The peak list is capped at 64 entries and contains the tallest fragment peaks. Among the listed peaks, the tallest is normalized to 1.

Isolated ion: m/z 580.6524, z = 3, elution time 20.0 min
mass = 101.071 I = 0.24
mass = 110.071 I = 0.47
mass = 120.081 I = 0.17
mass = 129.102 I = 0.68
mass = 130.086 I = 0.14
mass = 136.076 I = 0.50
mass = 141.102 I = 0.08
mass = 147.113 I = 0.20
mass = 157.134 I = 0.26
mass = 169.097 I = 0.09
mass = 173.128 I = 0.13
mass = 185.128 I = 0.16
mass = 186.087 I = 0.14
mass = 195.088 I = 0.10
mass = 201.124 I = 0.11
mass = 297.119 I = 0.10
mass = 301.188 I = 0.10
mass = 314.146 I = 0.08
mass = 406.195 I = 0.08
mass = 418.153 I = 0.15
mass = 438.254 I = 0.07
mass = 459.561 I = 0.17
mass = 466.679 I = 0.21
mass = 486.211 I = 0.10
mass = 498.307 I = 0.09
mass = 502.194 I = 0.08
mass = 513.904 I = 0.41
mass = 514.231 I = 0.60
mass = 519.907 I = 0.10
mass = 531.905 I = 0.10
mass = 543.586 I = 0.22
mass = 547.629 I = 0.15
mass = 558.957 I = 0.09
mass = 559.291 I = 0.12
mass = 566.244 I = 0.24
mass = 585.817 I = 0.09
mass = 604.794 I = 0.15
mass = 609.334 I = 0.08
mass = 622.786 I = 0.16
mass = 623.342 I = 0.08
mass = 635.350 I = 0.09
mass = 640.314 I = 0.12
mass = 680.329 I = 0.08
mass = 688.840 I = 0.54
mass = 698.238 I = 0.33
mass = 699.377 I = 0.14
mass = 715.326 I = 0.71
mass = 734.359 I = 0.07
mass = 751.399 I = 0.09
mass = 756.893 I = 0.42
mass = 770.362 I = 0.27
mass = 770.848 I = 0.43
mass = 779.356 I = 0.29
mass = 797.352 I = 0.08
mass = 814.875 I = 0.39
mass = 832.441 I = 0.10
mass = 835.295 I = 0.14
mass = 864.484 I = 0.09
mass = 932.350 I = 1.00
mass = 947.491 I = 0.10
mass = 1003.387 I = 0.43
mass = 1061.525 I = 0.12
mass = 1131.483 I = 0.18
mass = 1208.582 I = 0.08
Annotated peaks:
101.071	immonium Q
547.629	y14+++
585.817	y10++
635.350	y11++
699.377	y12++
756.893	y13++
Proposed sequence: VKDQVNLPSIDARER
Estimated probability: 90%
Lower-ranked matches: none
Chemical formula: C73H126N24O25; Calculated mass: 1738.9326 Da; Matched intensity: 8%; Taxon: Akkermansia muciniphila; Observed mass: 1738.935 Da; Residues the ladder does not order: N6-R15
Likely also present: HGAGYKNM(ox)LQSEFIK [z=3] - y1 147.113, b2 195.088, b5 486.211, y5 623.342, y6 751.399, y7 864.484

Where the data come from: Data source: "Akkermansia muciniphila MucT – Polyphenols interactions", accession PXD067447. Sampled organism(s): Akkermansia muciniphila ATCC BAA-835. Experimental condition: strain: MucT (ATCC BAA-835); material: cells; medium: basal medium; treatment: vehicle control; time: 12 h. The proteins were cleaved with trypsin. How were the spectra acquired? On Orbitrap Exploris 480, using HCD.